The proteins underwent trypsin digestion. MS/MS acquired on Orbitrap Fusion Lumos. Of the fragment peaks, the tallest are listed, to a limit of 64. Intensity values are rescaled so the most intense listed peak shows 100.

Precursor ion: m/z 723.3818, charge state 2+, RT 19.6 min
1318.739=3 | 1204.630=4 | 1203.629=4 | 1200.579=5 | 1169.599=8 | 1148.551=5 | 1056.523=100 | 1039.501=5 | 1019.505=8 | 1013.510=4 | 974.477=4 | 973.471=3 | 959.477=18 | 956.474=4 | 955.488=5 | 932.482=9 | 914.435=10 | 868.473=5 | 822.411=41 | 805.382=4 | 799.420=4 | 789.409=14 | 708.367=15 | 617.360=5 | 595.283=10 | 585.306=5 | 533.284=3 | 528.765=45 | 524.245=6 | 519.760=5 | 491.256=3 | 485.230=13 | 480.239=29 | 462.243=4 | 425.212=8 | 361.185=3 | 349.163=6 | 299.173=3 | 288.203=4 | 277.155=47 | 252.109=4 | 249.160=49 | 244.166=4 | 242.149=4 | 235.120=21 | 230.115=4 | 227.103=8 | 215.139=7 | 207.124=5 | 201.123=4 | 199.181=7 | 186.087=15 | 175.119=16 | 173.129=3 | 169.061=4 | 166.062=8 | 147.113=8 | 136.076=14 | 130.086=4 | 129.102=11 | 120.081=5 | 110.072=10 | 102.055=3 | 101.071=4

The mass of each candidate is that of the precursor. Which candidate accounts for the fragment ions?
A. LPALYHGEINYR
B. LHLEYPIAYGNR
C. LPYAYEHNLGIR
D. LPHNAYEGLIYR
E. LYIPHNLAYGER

Which one? E, LYIPHNLAYGER.

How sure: 0.99
Fragment ions: 175.119 y1 +R | 361.185 y3 +GE | 524.245 y4 +Y | 595.283 y5 +A | 708.367 y6 +L | 822.411 y7 +N | 959.477 y8 +H | 480.239 y8++ | 1056.523 y9 +P | 528.765 y9++ | 1169.599 y10 +I | 585.306 y10++ | 277.155 b2 +LY | 805.382 y7-NH3 | 1039.501 y9-NH3 | 519.760 y9-H2O++ | 249.160 a2 | 207.124 int PH-CO | 235.120 int PH | 252.109 int HN | 299.173 int NLA | 349.163 int PHN | 462.243 int IPHN | 533.284 int PHNLA | 102.055 imm E | 110.072 imm H | 136.076 imm Y